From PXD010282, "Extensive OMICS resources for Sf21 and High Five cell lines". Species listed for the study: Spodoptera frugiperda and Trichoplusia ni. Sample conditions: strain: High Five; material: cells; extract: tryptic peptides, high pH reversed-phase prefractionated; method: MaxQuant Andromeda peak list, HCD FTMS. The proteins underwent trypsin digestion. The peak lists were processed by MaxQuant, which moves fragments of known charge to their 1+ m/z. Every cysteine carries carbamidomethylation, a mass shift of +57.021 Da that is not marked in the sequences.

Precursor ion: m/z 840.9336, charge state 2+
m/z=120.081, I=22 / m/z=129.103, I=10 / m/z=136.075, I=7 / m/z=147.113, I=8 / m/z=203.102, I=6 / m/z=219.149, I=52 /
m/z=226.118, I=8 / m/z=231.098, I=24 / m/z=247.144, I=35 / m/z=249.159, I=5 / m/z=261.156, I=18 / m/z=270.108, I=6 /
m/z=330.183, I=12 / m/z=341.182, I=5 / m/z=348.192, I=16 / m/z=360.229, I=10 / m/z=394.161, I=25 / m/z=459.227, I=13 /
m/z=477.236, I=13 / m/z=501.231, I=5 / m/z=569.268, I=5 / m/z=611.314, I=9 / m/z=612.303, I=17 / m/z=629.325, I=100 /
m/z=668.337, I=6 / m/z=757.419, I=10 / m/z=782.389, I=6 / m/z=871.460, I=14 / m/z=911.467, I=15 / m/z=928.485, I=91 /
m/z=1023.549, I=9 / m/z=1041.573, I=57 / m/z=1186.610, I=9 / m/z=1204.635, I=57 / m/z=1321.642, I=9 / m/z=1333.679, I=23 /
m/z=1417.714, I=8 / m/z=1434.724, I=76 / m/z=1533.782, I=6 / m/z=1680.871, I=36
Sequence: FVTEYLGNKPGDVNK (99%)
PTMs: none
Molecular formula: C76H117N19O24
Calculated monoisotopic mass: 1679.8519 Da
Backbone bonds with an ion: 12 of 14
Protein: Isoleucine--tRNA ligase, cytoplasmic (LOC113503469, A0A7E5WKN8)
Position in protein: 1194-1208
Species: Trichoplusia ni
Precursor neutral mass: 1679.853 Da
Annotated peaks:
m/z=120.081, I=22 imm F / m/z=129.103, I=10 y1-H2O / m/z=136.075, I=7 imm Y / m/z=147.113, I=8 y1 / m/z=203.102, I=6 internal TE-CO / m/z=219.149, I=52 a2 /
m/z=226.118, I=8 ? / m/z=231.098, I=24 internal TE / m/z=247.144, I=35 b2 / m/z=249.159, I=5 ? / m/z=261.156, I=18 y2 / m/z=270.108, I=6 internal PGD /
m/z=330.183, I=12 b3-H2O / m/z=341.182, I=5 ? / m/z=348.192, I=16 b3 / m/z=360.229, I=10 y3 / m/z=394.161, I=25 internal TEY / m/z=459.227, I=13 b4-H2O /
m/z=477.236, I=13 b4 / m/z=501.231, I=5 ? / m/z=569.268, I=5 ? / m/z=611.314, I=9 y6-H2O / m/z=612.303, I=17 y6-NH3 / m/z=629.325, I=100 y6 /
m/z=668.337, I=6 ? / m/z=757.419, I=10 y7 / m/z=782.389, I=6 ? / m/z=871.460, I=14 y8 / m/z=911.467, I=15 y9-NH3 / m/z=928.485, I=91 y9 /
m/z=1023.549, I=9 y10-H2O / m/z=1041.573, I=57 y10 / m/z=1186.610, I=9 y11-H2O / m/z=1204.635, I=57 y11 / m/z=1321.642, I=9 b12 / m/z=1333.679, I=23 y12 /
m/z=1417.714, I=8 ? / m/z=1434.724, I=76 y13 / m/z=1533.782, I=6 y14 / m/z=1680.871, I=36 parent